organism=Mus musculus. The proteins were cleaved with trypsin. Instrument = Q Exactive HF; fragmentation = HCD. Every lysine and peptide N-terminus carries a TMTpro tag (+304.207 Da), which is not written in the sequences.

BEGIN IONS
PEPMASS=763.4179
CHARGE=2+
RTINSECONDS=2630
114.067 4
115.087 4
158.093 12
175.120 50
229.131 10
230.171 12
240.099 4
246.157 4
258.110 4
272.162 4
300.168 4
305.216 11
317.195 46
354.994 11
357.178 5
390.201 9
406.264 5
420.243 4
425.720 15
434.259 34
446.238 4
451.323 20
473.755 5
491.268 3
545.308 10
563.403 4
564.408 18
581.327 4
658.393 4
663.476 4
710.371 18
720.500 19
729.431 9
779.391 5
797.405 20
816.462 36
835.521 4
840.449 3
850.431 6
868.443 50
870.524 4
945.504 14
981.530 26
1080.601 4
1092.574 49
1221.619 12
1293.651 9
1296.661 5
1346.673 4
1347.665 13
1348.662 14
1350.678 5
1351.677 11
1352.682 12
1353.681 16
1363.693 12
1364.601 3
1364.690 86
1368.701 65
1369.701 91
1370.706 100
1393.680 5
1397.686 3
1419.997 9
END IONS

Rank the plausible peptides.
#1 EFESAIVEAAR (near certain, 99%)

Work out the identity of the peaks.
158.093 y1-NH3+; 175.120 y1+; 229.131 y2-NH3+; 246.157 y2+; 272.162 SAI internal; 300.168 y3-NH3+; 305.216 tag ion; 317.195 y3+; 406.264 a1+; 434.259 b1+; 446.238 y4+; 545.308 y5+; 581.327 b2+; 658.393 y6+; 710.371 b3+; 729.431 y7+; 779.391 b4-H2O+; 797.405 b4+; 816.462 y8+; 840.449 a5+; 850.431 b5-H2O+; 868.443 b5+; 945.504 y9+; 981.530 b6+; 1080.601 b7+; 1092.574 y10+

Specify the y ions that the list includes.
y1, y2, y3, y4, y5, y6, y7, y8, y9 and y10.